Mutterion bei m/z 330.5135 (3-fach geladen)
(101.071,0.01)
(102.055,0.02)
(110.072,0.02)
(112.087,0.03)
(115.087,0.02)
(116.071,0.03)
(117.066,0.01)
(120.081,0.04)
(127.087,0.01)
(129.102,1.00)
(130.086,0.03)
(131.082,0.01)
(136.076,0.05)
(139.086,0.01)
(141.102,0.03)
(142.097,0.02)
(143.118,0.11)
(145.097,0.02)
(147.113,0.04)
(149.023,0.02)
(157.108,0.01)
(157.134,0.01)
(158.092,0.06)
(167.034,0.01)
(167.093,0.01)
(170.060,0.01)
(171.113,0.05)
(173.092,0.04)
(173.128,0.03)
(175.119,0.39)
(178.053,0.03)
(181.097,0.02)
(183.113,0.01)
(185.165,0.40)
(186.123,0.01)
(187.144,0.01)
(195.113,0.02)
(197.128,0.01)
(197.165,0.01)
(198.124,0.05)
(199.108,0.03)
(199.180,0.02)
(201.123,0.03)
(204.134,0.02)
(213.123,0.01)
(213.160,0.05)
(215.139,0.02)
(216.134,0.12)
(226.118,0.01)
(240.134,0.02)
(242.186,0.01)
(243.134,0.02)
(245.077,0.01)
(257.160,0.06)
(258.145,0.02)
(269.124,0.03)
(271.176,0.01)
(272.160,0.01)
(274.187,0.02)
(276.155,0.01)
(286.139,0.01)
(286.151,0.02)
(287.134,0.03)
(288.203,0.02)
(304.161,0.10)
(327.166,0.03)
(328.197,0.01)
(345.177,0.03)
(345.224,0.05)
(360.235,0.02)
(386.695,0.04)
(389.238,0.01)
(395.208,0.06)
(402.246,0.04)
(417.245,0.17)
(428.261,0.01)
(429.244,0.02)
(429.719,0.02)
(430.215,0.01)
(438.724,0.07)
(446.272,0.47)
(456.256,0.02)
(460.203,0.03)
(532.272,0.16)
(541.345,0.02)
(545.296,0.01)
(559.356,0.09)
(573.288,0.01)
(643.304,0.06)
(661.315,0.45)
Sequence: [Carbamidomethyl]-LSSDLLER
Reliability: 60%
Also possible: anything else (prob. 40%)
Labelled peaks: 175.119 y1, 304.161 y2, 417.245 y3, 171.113 b1, 258.145 b2, 345.177 b3, 460.203 b4, 573.288 b5, 157.108 y1-H2O, 158.092 y1-NH3, 286.151 y2-H2O, 287.134 y2-NH3, 240.134 b2-H2O, 327.166 b3-H2O, 143.118 a1, 545.296 a5, 102.055 E immonium, 112.087 R-NH3 immonium

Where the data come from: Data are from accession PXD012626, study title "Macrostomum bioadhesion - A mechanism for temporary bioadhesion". Organism of origin: Macrostomum lignano. The sample was digested using trypsin. Run on Q Exactive, fragmented with HCD.